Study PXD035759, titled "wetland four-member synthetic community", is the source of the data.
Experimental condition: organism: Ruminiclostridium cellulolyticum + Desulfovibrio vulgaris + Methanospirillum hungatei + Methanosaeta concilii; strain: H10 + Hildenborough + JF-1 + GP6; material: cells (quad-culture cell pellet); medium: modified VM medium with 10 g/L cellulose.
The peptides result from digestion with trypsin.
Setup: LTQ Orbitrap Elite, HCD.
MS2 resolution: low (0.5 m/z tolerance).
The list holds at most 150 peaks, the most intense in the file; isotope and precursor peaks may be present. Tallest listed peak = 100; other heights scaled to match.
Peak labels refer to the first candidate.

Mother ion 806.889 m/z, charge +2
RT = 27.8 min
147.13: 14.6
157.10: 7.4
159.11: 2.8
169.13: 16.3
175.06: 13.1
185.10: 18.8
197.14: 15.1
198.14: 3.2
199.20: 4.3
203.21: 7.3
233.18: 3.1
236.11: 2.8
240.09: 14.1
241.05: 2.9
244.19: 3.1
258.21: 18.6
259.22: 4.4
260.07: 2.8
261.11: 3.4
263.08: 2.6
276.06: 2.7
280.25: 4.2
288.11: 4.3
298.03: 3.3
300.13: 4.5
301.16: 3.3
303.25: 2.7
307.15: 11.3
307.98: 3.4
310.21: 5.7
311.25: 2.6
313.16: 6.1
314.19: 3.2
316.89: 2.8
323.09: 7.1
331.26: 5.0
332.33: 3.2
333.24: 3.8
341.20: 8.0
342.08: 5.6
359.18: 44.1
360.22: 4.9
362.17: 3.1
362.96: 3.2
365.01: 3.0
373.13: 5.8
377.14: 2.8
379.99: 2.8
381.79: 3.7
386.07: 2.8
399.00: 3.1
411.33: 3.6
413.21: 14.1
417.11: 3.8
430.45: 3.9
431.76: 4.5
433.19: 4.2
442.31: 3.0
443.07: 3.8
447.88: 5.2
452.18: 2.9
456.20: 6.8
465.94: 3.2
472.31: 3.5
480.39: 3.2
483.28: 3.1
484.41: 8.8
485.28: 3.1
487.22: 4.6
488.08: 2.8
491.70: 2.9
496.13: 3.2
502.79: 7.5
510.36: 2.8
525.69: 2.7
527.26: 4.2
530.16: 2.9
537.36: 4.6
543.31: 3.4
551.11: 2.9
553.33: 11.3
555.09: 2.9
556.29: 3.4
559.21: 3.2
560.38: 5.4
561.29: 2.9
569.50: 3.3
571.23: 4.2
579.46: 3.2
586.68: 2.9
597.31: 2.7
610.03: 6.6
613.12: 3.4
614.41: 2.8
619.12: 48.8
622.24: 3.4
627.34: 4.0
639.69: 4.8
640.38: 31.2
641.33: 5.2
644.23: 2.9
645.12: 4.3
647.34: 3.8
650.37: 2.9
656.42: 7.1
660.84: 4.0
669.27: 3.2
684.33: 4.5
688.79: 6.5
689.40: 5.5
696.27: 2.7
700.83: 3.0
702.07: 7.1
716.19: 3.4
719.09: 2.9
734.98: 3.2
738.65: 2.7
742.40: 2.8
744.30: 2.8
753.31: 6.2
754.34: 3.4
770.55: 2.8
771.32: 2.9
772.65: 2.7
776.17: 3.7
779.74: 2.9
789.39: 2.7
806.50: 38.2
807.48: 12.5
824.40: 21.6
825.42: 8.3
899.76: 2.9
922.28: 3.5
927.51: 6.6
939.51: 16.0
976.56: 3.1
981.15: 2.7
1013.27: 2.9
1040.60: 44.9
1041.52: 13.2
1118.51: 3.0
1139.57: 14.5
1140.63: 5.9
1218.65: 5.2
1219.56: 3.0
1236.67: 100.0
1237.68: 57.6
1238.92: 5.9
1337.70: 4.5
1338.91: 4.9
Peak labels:
y1 or a2: 147.13
b2-H2O: 157.10
b2: 175.06
b3-H2O: 258.21
y2: 310.21
b4-H2O: 359.18
b4-H2O isotope: 360.22
b4: 377.14
y8^2+: 413.21
b5-H2O: 456.20
y5: 553.33
y12^2+: 619.12
y6: 640.38
y6 isotope: 641.33
b7-H2O: 656.42
b8: 789.39
y8: 824.40
y8 isotope: 825.42
y9: 939.51
y10: 1040.60
y10 isotope: 1041.52
y11: 1139.57
y11 isotope: 1140.63
y12-H2O: 1218.65
y12: 1236.67
y12 isotope: 1237.68
y13: 1337.70
Candidate: SSTTPVTDAISGGEYK (high)
Formula: C68H109N17O28
Monoisotopic mass: 1611.7628 Da
Share of listed intensity explained: 48%
Bonds covered: 10 of 15
From protein: SLH domain-containing protein (Ccel_3398, B8I1Q1)
Taxon: Ruminiclostridium cellulolyticum
Precursor neutral mass: 1611.763 Da